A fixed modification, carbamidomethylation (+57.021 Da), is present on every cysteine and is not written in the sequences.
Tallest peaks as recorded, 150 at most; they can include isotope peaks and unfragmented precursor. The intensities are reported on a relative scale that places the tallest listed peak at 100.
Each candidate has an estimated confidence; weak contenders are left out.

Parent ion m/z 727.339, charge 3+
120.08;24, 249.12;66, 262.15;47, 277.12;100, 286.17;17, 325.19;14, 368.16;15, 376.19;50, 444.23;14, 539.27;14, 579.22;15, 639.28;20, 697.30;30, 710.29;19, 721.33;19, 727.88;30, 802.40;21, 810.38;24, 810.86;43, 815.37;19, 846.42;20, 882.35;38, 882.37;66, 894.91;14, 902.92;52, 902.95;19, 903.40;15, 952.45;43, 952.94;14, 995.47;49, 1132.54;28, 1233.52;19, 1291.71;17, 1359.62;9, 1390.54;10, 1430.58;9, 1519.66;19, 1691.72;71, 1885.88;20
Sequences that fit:
1. FEVLATNGDTHLGGEDFDSR (very likely)
Chemical formula: C93H138N26O35
Share of listed intensity explained: 61%
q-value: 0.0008
Species: Escherichia coli
Measured neutral mass: 2178.995 Da
Peptide ends: one end was not made by the enzyme
Order not fixed by the main ion series: F1-E2, N7-H11, G13-E15, D16-D18, S19-R20
Fragment annotation: y2 at 262.15; y5 at 639.28; y8 at 882.37; y9 at 995.47; y14 at 1519.66; y15(2+) at 810.86; y16 at 1691.72; y17(2+) at 902.92; y18(2+) at 952.45; b2 at 277.12; b3 at 376.19; y18-H2O at 1885.88; a2 at 249.12; precursor-H2O(3+) at 721.33; Imm-F at 120.08

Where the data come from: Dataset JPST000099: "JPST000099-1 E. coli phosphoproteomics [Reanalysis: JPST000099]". Material from Escherichia coli was analysed. Sample conditions: extract: phosphopeptide enrichment. Enzyme: trypsin. The experiment used TripleTOF 5600 as its mass spectrometer.